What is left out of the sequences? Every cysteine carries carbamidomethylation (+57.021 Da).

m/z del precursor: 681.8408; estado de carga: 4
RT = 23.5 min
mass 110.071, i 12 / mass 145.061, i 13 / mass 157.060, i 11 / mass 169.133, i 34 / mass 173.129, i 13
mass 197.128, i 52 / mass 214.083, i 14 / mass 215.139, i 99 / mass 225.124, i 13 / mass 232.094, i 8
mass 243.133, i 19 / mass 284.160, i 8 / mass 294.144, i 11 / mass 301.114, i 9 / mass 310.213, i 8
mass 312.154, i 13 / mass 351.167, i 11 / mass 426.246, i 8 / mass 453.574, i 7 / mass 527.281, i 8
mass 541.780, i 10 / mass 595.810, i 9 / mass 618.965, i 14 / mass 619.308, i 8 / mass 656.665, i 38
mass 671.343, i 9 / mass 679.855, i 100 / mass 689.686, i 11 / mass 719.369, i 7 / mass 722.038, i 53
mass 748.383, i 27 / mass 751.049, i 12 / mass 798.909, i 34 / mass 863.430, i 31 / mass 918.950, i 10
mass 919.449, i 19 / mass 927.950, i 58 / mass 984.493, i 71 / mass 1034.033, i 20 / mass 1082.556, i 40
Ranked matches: {"ELSGSSPVLEETHPAHQQGASRPGPR": 0.99}
Elemental formula: C114H182N38O40
Matched intensity: 92%
Bond coverage: 13 of 25
Protein's organism: Homo sapiens
Order not fixed by the main ion series: E1-L2, S3-S5, P14-A15, Q17-R22, P23-R26
Matched peaks:
ion	m/z
y4	426.246
y10^2	527.281
y11^2 +H	595.810
y13^2 +PA	679.855
y13^3	453.574
y14^2 +H	748.383
y15^2 +T	798.909
y16^2 +E	863.430
y17^2 +E	927.950
y17^3	618.965
y18^2 +L	984.493
y18^3	656.665
y19^2 +V	1034.033
y19^3	689.686
y20^2 +P	1082.556
y20^3	722.038
y21^3 +S	751.049
b2 +EL	243.133
y13-NH3^2	671.343
y17-H2O^2	918.950
b2-H2O	225.124
b3-H2O	312.154
a2	215.139
int(SG)	145.061
int(PV-CO)	169.133
int(PV)	197.128
int(SGS-H2O)	214.083
int(SGS)	232.094
int(SPV)	284.160
int(PVL)	310.213
Imm-H	110.071
y17-H2O^2 iso1	919.449

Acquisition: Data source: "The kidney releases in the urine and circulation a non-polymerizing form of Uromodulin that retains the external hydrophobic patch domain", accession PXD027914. In terms of species, the sample is from Homo sapiens. Sample conditions: material: urine; method: Orbitrap Exploris 480, FAIMS 3 compensation voltages, 180 min gradient. Proteins were subjected to digestion with trypsin. These are HCD spectra.